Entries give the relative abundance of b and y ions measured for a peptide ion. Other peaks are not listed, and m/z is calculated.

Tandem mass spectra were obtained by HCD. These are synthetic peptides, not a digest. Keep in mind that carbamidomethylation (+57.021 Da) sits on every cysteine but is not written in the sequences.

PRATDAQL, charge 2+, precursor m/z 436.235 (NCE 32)
132.1019 -> 0.260 y1
213.6266 -> 0.020 b4²⁺
254.1611 -> 0.050 b2
260.1605 -> 0.010 y2
271.1401 -> 0.210 b5²⁺
306.6586 -> 0.140 b6²⁺
426.2459 -> 0.050 b4
541.2729 -> 1.000 b5
612.3100 -> 0.600 b6
740.3686 -> 0.280 b7

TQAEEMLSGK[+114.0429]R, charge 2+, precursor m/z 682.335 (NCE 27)
175.1190 -> 0.060 y1
230.1135 -> 0.540 b2
301.1506 -> 0.210 b3
417.2568 -> 0.040 y2
430.1932 -> 0.120 b4
474.2783 -> 0.180 y3
559.2358 -> 0.070 b5
561.3104 -> 0.430 y4
567.7822 -> 0.080 y9²⁺
631.8115 -> 0.040 y10²⁺
674.3944 -> 0.350 y5
690.2763 -> 0.060 b6
803.3604 -> 0.050 b7
805.4349 -> 0.360 y6
934.4775 -> 0.420 y7
1063.5200 -> 0.360 y8
1134.5571 -> 1.000 y9

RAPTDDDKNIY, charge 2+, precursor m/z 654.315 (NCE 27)
182.0812 -> 0.030 y1
295.1652 -> 0.090 y2
409.2082 -> 0.030 y3
426.2459 -> 0.040 b4
450.2145 -> 0.140 b8²⁺
507.2360 -> 0.650 b9²⁺
537.3031 -> 0.020 y4
541.2729 -> 0.250 b5
563.7780 -> 1.000 b10²⁺
652.3301 -> 0.040 y5
656.2998 -> 0.180 b6
767.3570 -> 0.020 y6
771.3268 -> 0.230 b7
882.3840 -> 0.020 y7
899.4218 -> 0.420 b8
1013.4647 -> 0.100 b9